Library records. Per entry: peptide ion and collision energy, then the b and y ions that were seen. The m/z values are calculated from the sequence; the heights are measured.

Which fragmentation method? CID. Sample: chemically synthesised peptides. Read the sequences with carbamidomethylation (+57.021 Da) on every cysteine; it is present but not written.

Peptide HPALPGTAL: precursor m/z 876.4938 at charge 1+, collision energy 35
304.187 <0.8> y3
306.156 <1.4> b3
361.208 <0.5> y4
419.240 <22.9> b4
458.261 <100.0> y5
516.293 <0.9> b5
571.345 <33.4> y6
573.314 <1.6> b6
642.382 <14.3> y7
674.362 <3.8> b7
739.435 <43.6> y8
745.399 <23.2> b8

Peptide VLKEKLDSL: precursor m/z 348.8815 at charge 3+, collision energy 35
132.102 <7.6> y1
171.131 <18.8> b3++
213.160 <9.5> b2
219.134 <2.5> y2
235.652 <0.9> b4++
288.174 <0.1> y5++
299.700 <1.1> b5++
341.255 <0.5> b3
356.242 <1.5> b6++
413.755 <12.6> b7++
416.742 <10.0> y7++
457.271 <100.0> b8++
470.297 <0.7> b4
473.284 <26.8> y8++
575.340 <0.3> y5
598.392 <2.6> b5
704.383 <0.5> y6
711.476 <0.1> b6
832.477 <0.1> y7

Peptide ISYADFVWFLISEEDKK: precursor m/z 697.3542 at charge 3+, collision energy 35
201.123 <5.3> b2
260.142 <0.1> y4++
275.208 <3.2> y2
364.187 <2.5> b3
368.180 <0.4> y6++
390.235 <0.7> y3
435.224 <3.3> b4
481.264 <0.3> y8++
519.277 <1.0> y4
550.251 <1.7> b5
554.798 <0.6> y9++
647.838 <4.6> y10++
648.320 <4.6> y5
697.319 <0.1> b6
697.372 <0.1> y11++
735.352 <3.0> y6
770.906 <14.8> y12++
796.388 <1.0> b7
828.419 <58.4> y13++
848.436 <1.8> y7
863.938 <100.0> y14++
961.520 <1.7> y8
972.475 <0.3> b16++
982.467 <1.5> b8
1108.589 <1.0> y9
1129.535 <0.9> b9
1242.619 <0.8> b10
1294.668 <0.8> y10
1393.736 <0.1> y11
1442.735 <0.1> b12
1540.805 <0.2> y12
1571.778 <0.1> b13
1655.832 <0.1> y13

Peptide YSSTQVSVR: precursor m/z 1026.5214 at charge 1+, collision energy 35
338.135 <12.8> b3
361.219 <30.7> y3
439.182 <26.2> b4
460.288 <68.9> y4
567.241 <56.8> b5
588.346 <57.5> y5
666.309 <50.4> b6
689.394 <100.0> y6
753.341 <20.4> b7
776.426 <93.3> y7
852.410 <16.9> b8
863.458 <41.4> y8

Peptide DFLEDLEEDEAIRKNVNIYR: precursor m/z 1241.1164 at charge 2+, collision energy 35
376.187 <0.2> b3
451.266 <1.0> y3
505.229 <0.7> b4
565.309 <1.9> y4
620.256 <0.9> b5
623.873 <4.4> y10++
664.378 <2.4> y5
688.394 <34.3> y11++
733.340 <1.3> b6
745.907 <11.6> y12++
778.421 <6.0> y6
788.362 <0.2> b13++
810.429 <13.0> y13++
852.410 <0.1> b14++
862.383 <1.5> b7
874.950 <2.3> y14++
906.516 <10.0> y7
909.431 <0.5> b15++
931.492 <75.6> y15++
958.965 <0.6> b16++
989.005 <17.7> y16++
991.425 <1.8> b8
1015.987 <0.4> b17++
1053.527 <1.7> y17++
1062.617 <1.6> y8
1072.529 <1.0> b18++
1106.452 <1.5> b9
1110.069 <3.2> y18++
1154.061 <2.4> b19++
1175.701 <4.6> y9
1183.603 <100.0> y19++
1235.495 <0.1> b10
1246.738 <1.9> y10
1306.532 <0.5> b11
1375.781 <7.6> y11
1419.616 <0.3> b12
1490.807 <1.1> y12
1575.717 <3.1> b13
1619.850 <0.2> y13
1703.812 <2.0> b14
1748.893 <0.1> y14
1817.855 <0.8> b15
1861.977 <0.1> y15
1916.924 <0.8> b16
1977.004 <0.1> y16

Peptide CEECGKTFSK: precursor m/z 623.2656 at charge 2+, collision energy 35
234.145 <29.2> y2
290.081 <58.1> b2
381.213 <32.8> y3
419.123 <61.1> b3
433.163 <22.4> b7++
478.729 <12.5> y8++
482.261 <61.4> y4
506.697 <13.8> b8++
543.250 <30.6> y9++
550.213 <19.2> b9++
579.154 <46.7> b4
610.356 <41.1> y5
636.175 <7.3> b5
667.377 <49.1> y6
764.270 <17.6> b6
827.408 <100.0> y7
865.318 <23.7> b7
956.451 <100.0> y8
1012.386 <34.5> b8
1085.493 <3.3> y9
1099.418 <43.3> b9

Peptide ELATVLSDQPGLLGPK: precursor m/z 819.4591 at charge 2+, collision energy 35
243.134 <0.9> b2
244.166 <1.9> y2
301.187 <14.4> y3
314.171 <1.3> b3
405.248 <0.1> y8++
414.271 <8.4> y4
415.219 <3.2> b4
462.761 <0.2> y9++
506.277 <0.2> y10++
514.287 <12.3> b5
527.355 <1.4> y5
562.819 <1.7> y11++
584.377 <3.7> y6
612.353 <1.8> y12++
627.371 <14.5> b6
662.877 <5.9> y13++
681.429 <86.9> y7
698.396 <6.9> y14++
714.403 <5.7> b7
809.488 <18.5> y8
829.430 <3.0> b8
924.515 <37.1> y9
957.489 <30.7> b9
1011.547 <93.0> y10
1054.542 <1.8> b10
1111.563 <1.5> b11
1124.631 <100.0> y11
1223.699 <15.1> y12
1224.647 <10.7> b12
1324.747 <7.8> y13
1337.731 <23.1> b13
1394.753 <3.5> b14
1395.784 <9.0> y14
1491.805 <0.1> b15
1508.868 <0.1> y15

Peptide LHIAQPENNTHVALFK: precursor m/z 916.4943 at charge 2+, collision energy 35
294.181 <1.6> y2
364.234 <16.3> b3
407.265 <3.0> y3
435.271 <7.1> b4
452.238 <2.8> b8++
465.264 <0.1> y8++
478.302 <7.7> y4
509.259 <0.1> b9++
522.285 <0.2> y9++
559.783 <0.1> b10++
563.330 <30.1> b5
577.371 <2.6> y5
628.313 <0.6> b11++
635.333 <4.7> y11++
660.383 <0.7> b6
677.847 <1.2> b12++
699.362 <0.7> y12++
713.365 <6.6> b13++
714.430 <3.5> y6
734.881 <1.4> y13++
769.907 <7.6> b14++
789.425 <2.4> b7
791.423 <12.1> y14++
815.477 <2.2> y7
843.442 <23.0> b15++
859.952 <8.5> y15++
903.468 <1.3> b8
929.520 <2.0> y8
1017.511 <1.5> b9
1043.563 <5.3> y9
1118.559 <1.8> b10
1172.606 <2.1> y10
1255.618 <3.2> b11
1269.659 <100.0> y11
1354.686 <8.8> b12
1397.717 <9.0> y12
1425.723 <4.7> b13
1468.754 <21.5> y13
1538.807 <4.1> b14
1581.838 <7.1> y14
1685.876 <0.1> b15

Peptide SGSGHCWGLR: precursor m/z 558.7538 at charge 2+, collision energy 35
175.119 <25.4> y1
232.093 <4.3> b3
288.203 <21.1> y2
289.114 <5.2> b4
293.606 <1.0> b6++
345.224 <25.9> y3
346.171 <19.3> y5++
414.700 <28.4> y6++
415.156 <13.5> b8++
426.173 <28.0> b5
443.211 <40.2> y7++
486.727 <37.5> y8++
515.238 <48.1> y9++
531.304 <100.0> y4
586.204 <13.1> b6
691.334 <62.9> y5
772.283 <12.4> b7
828.393 <20.8> y6
829.305 <11.0> b8
885.415 <9.3> y7
942.389 <19.9> b9
972.447 <3.0> y8
1029.468 <2.0> y9

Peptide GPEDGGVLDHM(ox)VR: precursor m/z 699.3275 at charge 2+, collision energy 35
274.187 <6.1> y2
284.124 <9.2> b3
393.700 <6.7> y6++
399.151 <34.1> b4
421.223 <22.8> y3
443.234 <3.1> y7++
456.173 <3.7> b5
471.745 <5.9> y8++
489.220 <38.2> b10++
500.256 <73.2> y9++
513.194 <8.3> b6
558.282 <100.0> y4
562.737 <5.2> b11++
612.262 <24.5> b7
612.272 <24.5> b12++
622.290 <31.3> y11++
673.309 <90.9> y5
725.346 <24.5> b8
786.393 <67.8> y6
840.373 <21.6> b9
885.461 <16.9> y7
942.483 <14.2> y8
977.432 <43.6> b10
999.504 <69.8> y9
1114.531 <18.7> y10
1223.536 <18.9> b12
1243.574 <4.9> y11